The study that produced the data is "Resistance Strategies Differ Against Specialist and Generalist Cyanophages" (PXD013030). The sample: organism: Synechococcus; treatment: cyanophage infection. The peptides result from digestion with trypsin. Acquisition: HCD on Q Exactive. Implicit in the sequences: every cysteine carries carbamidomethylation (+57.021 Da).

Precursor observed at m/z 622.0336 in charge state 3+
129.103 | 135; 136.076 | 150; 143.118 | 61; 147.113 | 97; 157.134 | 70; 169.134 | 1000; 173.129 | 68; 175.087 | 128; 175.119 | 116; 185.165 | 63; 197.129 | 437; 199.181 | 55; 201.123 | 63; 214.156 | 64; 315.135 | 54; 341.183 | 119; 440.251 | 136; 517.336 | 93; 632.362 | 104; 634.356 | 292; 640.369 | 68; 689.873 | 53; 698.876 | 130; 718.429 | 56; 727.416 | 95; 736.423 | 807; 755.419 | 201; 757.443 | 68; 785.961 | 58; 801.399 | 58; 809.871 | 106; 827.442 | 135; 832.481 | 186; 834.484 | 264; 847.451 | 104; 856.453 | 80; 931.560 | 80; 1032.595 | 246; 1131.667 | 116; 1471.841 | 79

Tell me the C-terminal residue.
Lysine, K.

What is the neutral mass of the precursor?
1863.079 Da. Working: subtract the proton mass 1.00728 from the m/z, then multiply by 3.

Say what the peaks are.
ion	m/z
y1-H2O	129.10
y1	147.11
a2	169.13
int. VT-CO	173.13
b2	197.13
int. VT	201.12
int. PDK	341.18
int. VPDK	440.25
y5	517.34
y6	632.36
int. PDKVTV	640.37
y14-H2O^2+	727.42
y14^2+	736.42
y15^2+	785.96
y16^2+	834.48
y11	1131.67
y14	1471.84

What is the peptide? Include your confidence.
- PVPVPDKVTVSLDGLTVK, almost certain

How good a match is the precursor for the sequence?
The m/z calculates to 622.0312, so the error is +3.9 ppm.

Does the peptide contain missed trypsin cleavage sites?
Yes, 1: after K7.